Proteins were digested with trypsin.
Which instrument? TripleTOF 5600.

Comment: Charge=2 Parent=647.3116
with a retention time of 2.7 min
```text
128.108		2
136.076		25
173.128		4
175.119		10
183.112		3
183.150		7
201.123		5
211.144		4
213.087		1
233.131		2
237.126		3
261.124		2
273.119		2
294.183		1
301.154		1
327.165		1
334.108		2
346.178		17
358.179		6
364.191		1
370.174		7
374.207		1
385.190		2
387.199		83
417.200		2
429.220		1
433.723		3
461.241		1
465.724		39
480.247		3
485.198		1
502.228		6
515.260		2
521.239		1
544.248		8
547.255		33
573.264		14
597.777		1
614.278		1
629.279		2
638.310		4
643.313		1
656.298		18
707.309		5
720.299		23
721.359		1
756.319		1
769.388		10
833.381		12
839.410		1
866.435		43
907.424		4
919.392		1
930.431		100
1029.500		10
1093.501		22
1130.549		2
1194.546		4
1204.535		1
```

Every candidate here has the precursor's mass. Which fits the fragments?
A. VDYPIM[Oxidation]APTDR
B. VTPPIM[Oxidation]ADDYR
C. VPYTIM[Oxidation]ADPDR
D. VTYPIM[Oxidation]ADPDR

It is D, VTYPIM[Oxidation]ADPDR.

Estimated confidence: confident, 99%
Annotation: 175.119 y1, 387.199 y3, 502.228 y4, 573.264 y5, 720.299 y6, 833.381 y7, 417.200 y7(2+), 930.431 y8, 465.724 y8(2+), 1093.501 y9, 547.255 y9(2+), 1194.546 y10, 597.777 y10(2+), 201.123 b2, 364.191 b3, 461.241 b4, 721.359 b6, 907.424 b8, 273.119 y2-NH3, 370.174 y3-NH3, 485.198 y4-NH3, 656.298 y6-CH4SO, 769.388 y7-CH4SO, 866.435 y8-CH4SO, 433.723 y8-CH4SO(2+), 1029.500 y9-CH4SO, 1130.549 y10-CH4SO, 183.112 b2-H2O, 346.178 b3-H2O, 173.128 a2, 638.310 parent-H2O(2+), 183.150 int(PI-CO), 211.144 int(PI), 213.087 int(DP), 233.131 int(YP-CO), 261.124 int(YP), 334.108 int(M[Oxidation]AD), 358.179 int(PIM[Oxidation]), 374.207 int(YPI), 429.220 int(PIM[Oxidation]A), 544.248 int(PIM[Oxidation]AD), 136.076 imm(Y)